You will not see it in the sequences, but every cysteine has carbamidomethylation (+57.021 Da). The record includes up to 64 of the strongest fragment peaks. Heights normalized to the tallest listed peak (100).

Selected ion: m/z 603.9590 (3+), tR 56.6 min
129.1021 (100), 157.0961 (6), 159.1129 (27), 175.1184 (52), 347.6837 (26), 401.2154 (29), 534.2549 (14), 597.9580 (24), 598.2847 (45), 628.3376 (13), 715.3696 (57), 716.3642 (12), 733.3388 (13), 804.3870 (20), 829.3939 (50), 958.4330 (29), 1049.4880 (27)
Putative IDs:
- VNRTWGDEHSQVPER - 0.90
PTMs: none | Molecular formula: C76H116N26O26 | Calculated monoisotopic mass: 1808.8554 Da | Protein match: GSH-dependent disulfide bond oxidoreductase (yghU, Q88IR6) | Protein's organism: Pseudomonas putida | Residues the ladder does not order: V1-D7, Q11-V12, P13-E14
Peak labels: 175.1184 (y1+) | 401.2154 (y3+) | 628.3376 (y5+) | 715.3696 (y6+) | 829.3939 (b7+) | 958.4330 (b8+) | 597.9580 (precursor-H2O+++) | 598.2847 (precursor-NH3+++)

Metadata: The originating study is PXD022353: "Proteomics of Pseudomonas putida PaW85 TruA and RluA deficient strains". The biological source of the sample is Pseudomonas putida KT2440. The sample: strain: PaW85 (KT2440 isogenic); material: whole cells; genotype: truA deletion; medium: M9 glucose + casamino acids; time: mid-log phase. Digestion protease: trypsin. Note that the instrument was LTQ Orbitrap XL.